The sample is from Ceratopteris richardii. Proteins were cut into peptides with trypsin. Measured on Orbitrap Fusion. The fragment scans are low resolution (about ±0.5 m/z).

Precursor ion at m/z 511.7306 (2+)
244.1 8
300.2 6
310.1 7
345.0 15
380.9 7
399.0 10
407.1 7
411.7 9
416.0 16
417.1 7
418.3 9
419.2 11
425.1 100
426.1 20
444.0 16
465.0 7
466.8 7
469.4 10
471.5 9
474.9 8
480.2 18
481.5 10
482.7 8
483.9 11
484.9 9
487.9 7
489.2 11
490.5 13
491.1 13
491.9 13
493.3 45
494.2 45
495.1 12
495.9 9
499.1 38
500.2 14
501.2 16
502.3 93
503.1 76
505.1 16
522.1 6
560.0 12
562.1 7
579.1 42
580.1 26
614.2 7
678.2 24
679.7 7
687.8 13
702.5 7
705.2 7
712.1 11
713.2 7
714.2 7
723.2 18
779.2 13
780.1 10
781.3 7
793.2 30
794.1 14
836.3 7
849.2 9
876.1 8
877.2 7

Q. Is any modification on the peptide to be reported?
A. The answer is no.

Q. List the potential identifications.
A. DNDVGGFGNK
Probability correct: 0.99

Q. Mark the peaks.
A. y4 = 465.0; y5 = 522.1; y6 = 579.1; y7 = 678.2; y8 = 793.2; b3 = 345.0; b4 = 444.0; b5 = 501.2; b7 = 705.2; b9 = 876.1; y5-NH3 = 505.1; y6-NH3 = 562.1; a4 = 416.0; parent-H2O(2+) = 502.3; y8 iso1 = 794.1

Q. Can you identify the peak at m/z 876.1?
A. The ion at m/z 876.1 is b9, corresponding to the first 9 residues (DNDVGGFGN), charge 1+.